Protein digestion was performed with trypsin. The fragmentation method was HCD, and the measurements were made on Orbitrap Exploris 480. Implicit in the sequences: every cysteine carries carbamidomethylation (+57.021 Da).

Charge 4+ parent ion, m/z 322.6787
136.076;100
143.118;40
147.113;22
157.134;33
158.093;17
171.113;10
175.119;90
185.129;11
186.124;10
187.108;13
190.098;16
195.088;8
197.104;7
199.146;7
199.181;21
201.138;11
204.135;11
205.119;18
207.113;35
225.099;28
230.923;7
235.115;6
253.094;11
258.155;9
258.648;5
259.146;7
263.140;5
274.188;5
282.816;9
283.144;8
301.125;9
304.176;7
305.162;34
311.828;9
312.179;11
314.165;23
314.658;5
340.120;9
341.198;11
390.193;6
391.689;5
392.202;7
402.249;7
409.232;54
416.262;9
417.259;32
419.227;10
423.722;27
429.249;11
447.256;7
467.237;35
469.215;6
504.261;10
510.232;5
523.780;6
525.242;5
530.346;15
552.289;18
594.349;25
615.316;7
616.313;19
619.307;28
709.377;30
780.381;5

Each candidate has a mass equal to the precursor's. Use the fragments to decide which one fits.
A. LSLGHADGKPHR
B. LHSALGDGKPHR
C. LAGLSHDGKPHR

Choose C, LAGLSHDGKPHR. Count of matched b and y ions: 7 for A, 7 for B and 13 for C.

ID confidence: confident
Matched peaks:
* 157.13 = a_2
* 158.09 = y_1-NH3
* 175.12 = y_1
* 185.13 = b_2
* 205.12 = y_3^2
* 282.82 = y_7^3
* 311.83 = y_8^3
* 312.18 = y_2
* 409.23 = y_3
* 423.72 = y_7^2
* 467.24 = y_8^2
* 523.78 = y_9^2
* 552.29 = y_10^2
* 594.35 = y_5
* 709.38 = y_6